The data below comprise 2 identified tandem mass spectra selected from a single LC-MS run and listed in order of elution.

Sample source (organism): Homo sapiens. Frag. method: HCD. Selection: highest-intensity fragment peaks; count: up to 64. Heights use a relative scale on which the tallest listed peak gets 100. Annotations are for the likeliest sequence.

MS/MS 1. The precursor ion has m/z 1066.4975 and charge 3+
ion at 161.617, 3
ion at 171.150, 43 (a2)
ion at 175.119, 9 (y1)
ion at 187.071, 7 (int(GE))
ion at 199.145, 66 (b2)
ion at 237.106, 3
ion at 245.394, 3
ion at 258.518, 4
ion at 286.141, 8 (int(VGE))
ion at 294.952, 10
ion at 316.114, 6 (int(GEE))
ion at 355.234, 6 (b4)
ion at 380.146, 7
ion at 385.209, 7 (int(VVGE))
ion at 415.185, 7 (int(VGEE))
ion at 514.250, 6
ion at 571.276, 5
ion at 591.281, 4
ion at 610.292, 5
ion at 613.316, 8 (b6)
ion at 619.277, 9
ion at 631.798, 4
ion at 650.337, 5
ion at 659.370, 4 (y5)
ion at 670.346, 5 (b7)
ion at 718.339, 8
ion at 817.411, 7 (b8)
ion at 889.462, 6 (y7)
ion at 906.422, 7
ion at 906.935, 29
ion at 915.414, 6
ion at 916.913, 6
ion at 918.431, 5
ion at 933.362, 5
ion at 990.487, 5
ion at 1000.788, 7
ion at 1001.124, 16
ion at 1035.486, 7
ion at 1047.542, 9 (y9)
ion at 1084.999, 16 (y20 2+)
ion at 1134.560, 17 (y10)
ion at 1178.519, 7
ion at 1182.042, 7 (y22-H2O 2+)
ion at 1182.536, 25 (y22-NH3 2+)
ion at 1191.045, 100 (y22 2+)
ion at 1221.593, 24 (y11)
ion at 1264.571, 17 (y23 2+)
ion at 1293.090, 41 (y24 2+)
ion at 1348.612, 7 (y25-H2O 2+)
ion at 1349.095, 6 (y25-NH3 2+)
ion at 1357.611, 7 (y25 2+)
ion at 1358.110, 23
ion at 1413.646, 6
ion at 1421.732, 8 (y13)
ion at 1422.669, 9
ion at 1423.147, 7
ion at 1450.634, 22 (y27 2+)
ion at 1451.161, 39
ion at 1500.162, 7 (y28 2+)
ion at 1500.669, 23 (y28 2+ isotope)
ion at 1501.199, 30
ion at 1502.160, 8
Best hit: VVVGEEGFPDTGSDHSYSLSSGTTEEELLR
Confidence: high
Mods: none; Chemical formula: C136H209N35O54; Explained intensity: 64%

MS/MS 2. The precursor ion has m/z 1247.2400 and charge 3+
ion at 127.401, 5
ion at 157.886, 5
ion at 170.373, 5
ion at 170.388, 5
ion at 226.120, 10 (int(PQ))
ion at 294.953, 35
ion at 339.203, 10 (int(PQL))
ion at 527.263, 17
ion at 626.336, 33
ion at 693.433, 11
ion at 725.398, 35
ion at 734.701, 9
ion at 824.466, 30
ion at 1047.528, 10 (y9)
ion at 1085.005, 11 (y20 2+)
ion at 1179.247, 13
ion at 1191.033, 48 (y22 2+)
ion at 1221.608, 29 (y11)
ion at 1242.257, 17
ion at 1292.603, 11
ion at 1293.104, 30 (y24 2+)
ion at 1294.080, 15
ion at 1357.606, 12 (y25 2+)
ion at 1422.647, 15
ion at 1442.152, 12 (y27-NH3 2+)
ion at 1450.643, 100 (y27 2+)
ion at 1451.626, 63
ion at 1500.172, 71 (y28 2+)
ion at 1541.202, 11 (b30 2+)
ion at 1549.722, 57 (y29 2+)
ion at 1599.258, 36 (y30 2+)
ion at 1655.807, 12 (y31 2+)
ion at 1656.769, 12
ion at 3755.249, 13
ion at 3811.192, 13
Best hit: M[Oxidation]GPQLVVVGEEGFPDTGSDHSYSLSSGTTEEELLR
Confidence: fairly high
Mods: oxidation on M1; Chemical formula: C159H247N41O61S; Explained intensity: 56%